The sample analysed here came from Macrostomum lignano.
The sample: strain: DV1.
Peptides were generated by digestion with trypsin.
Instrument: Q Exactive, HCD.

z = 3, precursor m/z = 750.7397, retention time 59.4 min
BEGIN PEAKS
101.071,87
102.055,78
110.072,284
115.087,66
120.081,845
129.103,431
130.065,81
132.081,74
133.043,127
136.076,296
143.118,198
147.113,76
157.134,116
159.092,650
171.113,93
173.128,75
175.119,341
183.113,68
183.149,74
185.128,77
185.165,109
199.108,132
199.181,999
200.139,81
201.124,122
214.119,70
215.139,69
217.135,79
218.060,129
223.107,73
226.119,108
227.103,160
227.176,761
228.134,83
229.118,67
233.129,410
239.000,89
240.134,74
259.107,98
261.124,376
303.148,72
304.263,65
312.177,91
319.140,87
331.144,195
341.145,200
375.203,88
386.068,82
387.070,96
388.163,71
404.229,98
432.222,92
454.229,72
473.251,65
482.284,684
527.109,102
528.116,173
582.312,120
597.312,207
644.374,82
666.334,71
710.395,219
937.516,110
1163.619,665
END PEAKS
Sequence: ILVGGFGLC[+57.0215]GIPENLIDGLHR
Assignment confidence: highly likely
Modified residues: carbamidomethylation on C9 | Elemental formula: C101H164N28O28S | Mass error: -0.8 ppm | Bond coverage: 9 of 20 | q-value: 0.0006 | Observed mass: 2249.197 Da | Residues the ladder does not order: V3-G7, L8-I11, P12-E13, N14-L15, G18-L19
Matched peaks:
102.055 → immonium E
110.072 → immonium H
120.081 → immonium F
133.043 → immonium C(cam)
143.118 → int(GL-CO)
171.113 → int(GL)
175.119 → y(1)+
199.108 → int(PE-CO)
199.181 → a(2)+
200.139 → int(NL-CO)
201.124 → int(ID-CO)
214.119 → int(VGG)
218.060 → int(C[+57.0215]G)
227.103 → int(PE)
227.176 → b(2)+
228.134 → int(NL)
229.118 → int(ID)
312.177 → y(2)+
319.140 → int(GGFG)
331.144 → int(GLC[+57.0215])
341.145 → int(PEN)
375.203 → int(GFGL)
388.163 → int(GLC[+57.0215]G)
454.229 → int(IPEN)
482.284 → y(4)+
582.312 → y(10)++
597.312 → y(5)+
644.374 → b(7)+
710.395 → y(6)+
937.516 → y(8)+
1163.619 → y(10)+